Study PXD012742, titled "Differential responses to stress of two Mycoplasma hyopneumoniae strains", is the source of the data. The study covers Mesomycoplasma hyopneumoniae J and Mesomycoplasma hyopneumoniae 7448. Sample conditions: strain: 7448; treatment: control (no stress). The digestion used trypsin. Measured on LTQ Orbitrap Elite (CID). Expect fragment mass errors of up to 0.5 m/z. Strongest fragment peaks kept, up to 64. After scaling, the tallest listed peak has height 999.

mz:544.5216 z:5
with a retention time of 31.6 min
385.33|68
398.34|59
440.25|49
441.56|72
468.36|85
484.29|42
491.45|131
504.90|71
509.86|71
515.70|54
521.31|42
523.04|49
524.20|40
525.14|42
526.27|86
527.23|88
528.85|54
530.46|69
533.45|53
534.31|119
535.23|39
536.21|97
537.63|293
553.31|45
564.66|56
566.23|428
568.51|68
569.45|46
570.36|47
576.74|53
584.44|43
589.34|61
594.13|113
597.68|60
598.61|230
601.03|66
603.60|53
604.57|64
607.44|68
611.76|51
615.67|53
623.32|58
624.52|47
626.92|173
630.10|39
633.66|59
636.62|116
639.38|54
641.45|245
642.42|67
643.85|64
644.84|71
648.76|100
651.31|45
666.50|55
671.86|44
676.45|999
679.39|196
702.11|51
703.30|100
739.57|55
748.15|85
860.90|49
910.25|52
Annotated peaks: 398.34 = y(4); 491.45 = y(10)(2+); 566.23 = y(6)-H2O; 584.44 = y(6); 636.62 = y(18)(3+); 641.45 = y(7); 679.39 = y(19)(3+)
Best hit: QSLEIIKVDKENNLLVLKGSVPGPK
Est. probability: 0.99
Mods: none | Molecular formula: C122H212N32O37 | Calculated monoisotopic mass: 2717.5691 Da | Intensity explained: 20% | Cleavages seen: 6 of 24 | From protein: Large ribosomal subunit protein uL3 (rplC, Q4AAE0) | Protein positions: 173-197 | Taxon: Mesomycoplasma hyopneumoniae | Neutral mass: 2717.572 Da | Order not fixed by the main ion series: Q1-I6, V8-L15, V16-K18, S20-V21, P22-K25